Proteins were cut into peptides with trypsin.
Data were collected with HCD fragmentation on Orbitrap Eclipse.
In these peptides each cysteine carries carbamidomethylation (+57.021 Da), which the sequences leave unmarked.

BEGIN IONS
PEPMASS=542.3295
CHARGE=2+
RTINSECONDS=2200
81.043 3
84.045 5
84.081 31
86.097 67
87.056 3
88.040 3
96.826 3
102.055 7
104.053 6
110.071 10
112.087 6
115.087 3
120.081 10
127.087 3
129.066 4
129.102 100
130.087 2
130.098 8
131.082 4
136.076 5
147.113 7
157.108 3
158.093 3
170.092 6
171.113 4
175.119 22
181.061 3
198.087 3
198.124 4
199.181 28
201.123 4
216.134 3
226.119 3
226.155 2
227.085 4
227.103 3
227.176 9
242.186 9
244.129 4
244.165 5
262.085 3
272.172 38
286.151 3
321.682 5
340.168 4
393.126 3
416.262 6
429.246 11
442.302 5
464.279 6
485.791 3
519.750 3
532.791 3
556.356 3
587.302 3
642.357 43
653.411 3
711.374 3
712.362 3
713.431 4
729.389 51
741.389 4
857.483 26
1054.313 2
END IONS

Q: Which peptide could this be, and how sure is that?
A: {"ILKSPEIQR": "firm, 99%"}

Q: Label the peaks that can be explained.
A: [(84.045, "immonium E-H2O"), (84.081, "immonium K-NH3"), (86.097, "immonium L/I"), (102.055, "immonium E"), (112.087, "immonium R-NH3"), (157.108, "y1-H2O"), (158.093, "y1-NH3"), (175.119, "y1"), (198.124, "internal KS-H2O"), (199.181, "a2"), (216.134, "internal KS"), (227.103, "internal PE"), (227.176, "b2"), (242.186, "internal LK"), (286.151, "y2-NH3"), (321.682, "y5++"), (416.262, "y3"), (429.246, "y7++"), (442.302, "b4"), (485.791, "y8++"), (642.357, "y5"), (711.374, "y6-H2O"), (712.362, "y6-NH3"), (729.389, "y6"), (857.483, "y7")]